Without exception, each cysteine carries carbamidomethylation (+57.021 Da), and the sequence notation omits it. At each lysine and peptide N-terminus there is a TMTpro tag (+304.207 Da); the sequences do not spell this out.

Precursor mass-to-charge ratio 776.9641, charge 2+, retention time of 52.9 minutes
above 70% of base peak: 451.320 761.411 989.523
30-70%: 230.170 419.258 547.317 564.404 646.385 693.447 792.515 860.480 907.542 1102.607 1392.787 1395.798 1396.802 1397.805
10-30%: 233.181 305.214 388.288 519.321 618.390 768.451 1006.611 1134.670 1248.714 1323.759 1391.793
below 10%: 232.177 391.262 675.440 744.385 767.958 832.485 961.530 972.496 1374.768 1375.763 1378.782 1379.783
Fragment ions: 451.320 is y1 +K | 564.404 is y2 +I | 693.447 is y3 +E | 792.515 is y4 +V | 907.542 is y5 +D | 1006.611 is y6 +V | 1134.670 is y7 +Q | 419.258 is b1 +N | 547.317 is b2 +Q | 646.385 is b3 +V | 761.411 is b4 +D | 860.480 is b5 +V | 989.523 is b6 +E | 1102.607 is b7 +I | 675.440 is y3-H2O | 744.385 is b4-NH3 | 972.496 is b6-NH3 | 391.262 is a1 | 519.321 is a2 | 618.390 is a3 | 832.485 is a5 | 961.530 is a6 | 767.958 is prec-H2O++ | 768.451 is prec-NH3++ | 305.214 is tag ion
ID: NQVDVEIK [very strong, 99%]
Modified residues: only the fixed ones
Elemental formula: C56[13C]14H119N13[15N]4O21
Calculated mass: 1551.9118 Da
Backbone bonds with an ion: 7 of 7
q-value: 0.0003
Source protein: Rac GTPase-activating protein 1 (RACGAP1, Q9H0H5)
Species: Homo sapiens
Observed mass: 1551.914 Da
Stretches of unproven order: none

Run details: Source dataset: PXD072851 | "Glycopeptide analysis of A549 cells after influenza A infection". The sample: organism: Homo sapiens; influenza A virus; strain: A549; material: cells; fraction: F14. The protein sample was treated with trypsin for digestion. Fragmentation by HCD.